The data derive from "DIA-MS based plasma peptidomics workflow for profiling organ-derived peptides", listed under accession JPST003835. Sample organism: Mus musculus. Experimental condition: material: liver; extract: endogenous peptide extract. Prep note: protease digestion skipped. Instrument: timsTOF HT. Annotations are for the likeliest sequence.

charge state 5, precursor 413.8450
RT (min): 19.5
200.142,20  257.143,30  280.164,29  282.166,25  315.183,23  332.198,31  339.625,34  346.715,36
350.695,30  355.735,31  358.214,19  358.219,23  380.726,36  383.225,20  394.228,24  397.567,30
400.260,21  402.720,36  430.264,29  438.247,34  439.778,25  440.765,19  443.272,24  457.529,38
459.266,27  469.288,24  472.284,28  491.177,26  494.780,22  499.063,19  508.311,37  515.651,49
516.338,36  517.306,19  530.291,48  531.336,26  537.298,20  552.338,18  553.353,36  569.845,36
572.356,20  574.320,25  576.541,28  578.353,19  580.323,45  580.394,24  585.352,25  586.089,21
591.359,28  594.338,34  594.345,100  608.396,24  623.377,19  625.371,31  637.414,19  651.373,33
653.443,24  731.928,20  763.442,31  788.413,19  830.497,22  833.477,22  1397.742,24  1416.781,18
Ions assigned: 383.225 (y6 2+), 315.183 (b3 +SRA), 443.272 (b4 +K), 580.323 (b5 +H), 788.413 (b7 +HA), 494.780 (b9 2+ +IS), 530.291 (b10 2+ +A), 594.345 (b11 2+ +K), 574.320 (y10-NH3 2+), 763.442 (b14-NH3 2+), 552.338 (a5)
ID: SRAKHHAISAKLNKPFLF
Probability correct: 90%
PTMs: none; Formula: C96H153N29O22; Theoretical neutral mass: 2064.1745 Da; Share of listed intensity explained: 21%; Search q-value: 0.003; Protein: Calnexin (Canx, P35564); Species: Mus musculus; Precursor neutral mass: 2064.189 Da